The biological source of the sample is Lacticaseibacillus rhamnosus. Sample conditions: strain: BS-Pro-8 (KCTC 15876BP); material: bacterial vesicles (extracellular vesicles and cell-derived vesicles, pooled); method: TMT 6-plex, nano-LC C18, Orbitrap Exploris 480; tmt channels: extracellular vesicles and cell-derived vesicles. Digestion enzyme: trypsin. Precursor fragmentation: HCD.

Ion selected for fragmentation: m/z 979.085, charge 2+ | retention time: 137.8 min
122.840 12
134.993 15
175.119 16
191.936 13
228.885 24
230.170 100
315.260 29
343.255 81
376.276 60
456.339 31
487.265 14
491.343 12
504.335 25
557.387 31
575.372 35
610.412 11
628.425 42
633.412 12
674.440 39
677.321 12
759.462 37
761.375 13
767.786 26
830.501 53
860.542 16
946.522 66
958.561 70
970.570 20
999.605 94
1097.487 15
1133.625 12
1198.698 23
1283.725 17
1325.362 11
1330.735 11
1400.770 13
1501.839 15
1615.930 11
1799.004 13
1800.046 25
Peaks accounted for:
376.276	y(1)+
504.335	y(2)+
575.372	y(3)+
674.440	y(4)+
999.605	y(7)+
1198.698	y(9)+
1400.770	y(11)+
1501.839	y(12)+
343.255	b(1)+
456.339	b(2)+
557.387	b(3)+
628.425	b(4)+
759.462	b(5)+
830.501	b(6)+
958.561	b(7)+
1283.725	b(10)+
610.412	b(4)-H2O+
315.260	a(1)+
970.570	precursor-NH3++
230.170	tag ion
Suggested sequence: (+229.16)-ILTAMAQPLDVAQK(+229.16) - 0.99
Modified residues: a TMT 6/10/11-plex tag on the N-terminus and a TMT 6/10/11-plex tag on K14; Molecular formula: C82[13C]8H155N19[15N]2O24S; Calculated monoisotopic mass: 1956.1484 Da; Explained intensity: 70%; Backbone bonds with an ion: 11 of 13; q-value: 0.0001; Residues the ladder does not order: P8-D10